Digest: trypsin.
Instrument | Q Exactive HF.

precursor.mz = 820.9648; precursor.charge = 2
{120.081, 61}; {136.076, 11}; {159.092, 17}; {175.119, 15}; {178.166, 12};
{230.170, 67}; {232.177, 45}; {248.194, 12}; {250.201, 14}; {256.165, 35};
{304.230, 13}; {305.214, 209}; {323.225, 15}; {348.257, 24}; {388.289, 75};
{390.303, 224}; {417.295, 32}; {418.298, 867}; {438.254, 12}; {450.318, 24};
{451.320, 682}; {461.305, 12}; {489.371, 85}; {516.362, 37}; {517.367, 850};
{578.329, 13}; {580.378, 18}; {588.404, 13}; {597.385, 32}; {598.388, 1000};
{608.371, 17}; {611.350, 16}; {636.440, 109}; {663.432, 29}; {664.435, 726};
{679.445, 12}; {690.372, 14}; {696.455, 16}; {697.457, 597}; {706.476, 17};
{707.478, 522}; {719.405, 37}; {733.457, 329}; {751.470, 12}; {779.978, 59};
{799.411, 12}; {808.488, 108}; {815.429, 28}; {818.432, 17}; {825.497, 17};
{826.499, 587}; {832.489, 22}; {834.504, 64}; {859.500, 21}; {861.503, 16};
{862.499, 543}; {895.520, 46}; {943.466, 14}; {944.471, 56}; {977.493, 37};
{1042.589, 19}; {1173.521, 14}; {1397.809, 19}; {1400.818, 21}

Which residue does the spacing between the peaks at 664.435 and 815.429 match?
Measured gap 150.994 versus residue mass 150.994: a match to cysteine (C) with trioxidation.

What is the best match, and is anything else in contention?
[TMTpro]-LVFC[Trioxidation]EVFK[TMTpro]
Certainty: 0.90
Other contenders: -

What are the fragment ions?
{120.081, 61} immonium F; {136.076, 11} ?; {159.092, 17} ?; {175.119, 15} ?; {178.166, 12} ?;
{230.170, 67} ?; {232.177, 45} ?; {248.194, 12} ?; {250.201, 14} ?; {256.165, 35} ?;
{304.230, 13} ?; {305.214, 209} whole tag; {323.225, 15} ?; {348.257, 24} ?; {388.289, 75} ?;
{390.303, 224} a1; {417.295, 32} ?; {418.298, 867} b1; {438.254, 12} ?; {450.318, 24} ?;
{451.320, 682} y1; {461.305, 12} ?; {489.371, 85} a2; {516.362, 37} ?; {517.367, 850} b2;
{578.329, 13} ?; {580.378, 18} y2-H2O; {588.404, 13} ?; {597.385, 32} ?; {598.388, 1000} y2;
{608.371, 17} ?; {611.350, 16} ?; {636.440, 109} a3; {663.432, 29} ?; {664.435, 726} b3;
{679.445, 12} y3-H2O; {690.372, 14} ?; {696.455, 16} ?; {697.457, 597} y3; {706.476, 17} ?;
{707.478, 522} ?; {719.405, 37} ?; {733.457, 329} ?; {751.470, 12} ?; {779.978, 59} ?;
{799.411, 12} ?; {808.488, 108} y4-H2O; {815.429, 28} b4; {818.432, 17} ?; {825.497, 17} ?;
{826.499, 587} y4; {832.489, 22} ?; {834.504, 64} ?; {859.500, 21} ?; {861.503, 16} ?;
{862.499, 543} ?; {895.520, 46} ?; {943.466, 14} ?; {944.471, 56} b5; {977.493, 37} y5;
{1042.589, 19} ?; {1173.521, 14} ?; {1397.809, 19} ?; {1400.818, 21} ?

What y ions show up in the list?
y1, y2, y3, y4 and y5.

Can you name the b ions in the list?
b1, b2, b3, b4 and b5.